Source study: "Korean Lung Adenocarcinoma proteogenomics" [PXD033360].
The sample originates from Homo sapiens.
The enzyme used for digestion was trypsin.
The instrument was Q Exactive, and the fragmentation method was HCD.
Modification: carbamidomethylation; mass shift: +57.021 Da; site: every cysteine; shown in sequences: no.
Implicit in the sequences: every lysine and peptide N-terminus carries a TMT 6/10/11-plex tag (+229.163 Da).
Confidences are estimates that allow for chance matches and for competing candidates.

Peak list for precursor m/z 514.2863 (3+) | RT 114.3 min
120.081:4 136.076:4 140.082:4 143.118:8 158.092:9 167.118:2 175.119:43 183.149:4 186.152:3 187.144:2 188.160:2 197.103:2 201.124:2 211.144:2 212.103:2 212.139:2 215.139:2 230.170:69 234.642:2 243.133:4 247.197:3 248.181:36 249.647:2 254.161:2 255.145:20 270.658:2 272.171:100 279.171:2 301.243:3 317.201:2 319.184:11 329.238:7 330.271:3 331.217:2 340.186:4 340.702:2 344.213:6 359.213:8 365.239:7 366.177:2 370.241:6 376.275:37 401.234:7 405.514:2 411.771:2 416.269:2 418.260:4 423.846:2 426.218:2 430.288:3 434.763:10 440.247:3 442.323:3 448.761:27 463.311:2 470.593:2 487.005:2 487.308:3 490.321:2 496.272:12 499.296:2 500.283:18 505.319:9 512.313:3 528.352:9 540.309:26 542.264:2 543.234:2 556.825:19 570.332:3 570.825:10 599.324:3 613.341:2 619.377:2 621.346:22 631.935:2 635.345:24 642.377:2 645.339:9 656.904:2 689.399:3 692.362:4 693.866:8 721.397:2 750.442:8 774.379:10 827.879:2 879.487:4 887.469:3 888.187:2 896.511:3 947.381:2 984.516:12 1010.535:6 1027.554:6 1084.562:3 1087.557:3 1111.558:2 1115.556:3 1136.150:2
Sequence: NGRPLEMIEPR (confidence 99%)
Calculated mass: 1539.8394 Da | Mass error: -1.5 ppm | Intensity explained: 56% | From protein: Small ribosomal subunit protein uS9 (RPS16, P62249) | Position in protein: 35-45 | Taxon: Homo sapiens | Termini: one end was not made by the enzyme | Residues whose order the peaks leave open: none
Fragment ions: y1-NH3 at 158.092; y1 at 175.119; PL-CO internal at 183.149; PL internal at 211.144; LE-CO internal at 215.139; tag ion at 230.170; LE internal at 243.133; y2-H2O at 254.161; y2-NH3 at 255.145; b3-NH3++ at 270.658; y2 at 272.171; b3++ at 279.171; b4-NH3++ at 319.184; PLE internal at 340.186; b1 at 344.213; b2 at 401.234; b6-NH3++ at 440.247; b6++ at 448.761; b3-NH3 at 540.309; b8++ at 570.825; y10++ at 599.324; b9++ at 635.345; y5 at 645.339; b5-NH3 at 750.442; y6 at 774.379; b6-NH3 at 879.487; y7 at 887.469; b6 at 896.511; y8 at 984.516; b7-NH3 at 1010.535; b7 at 1027.554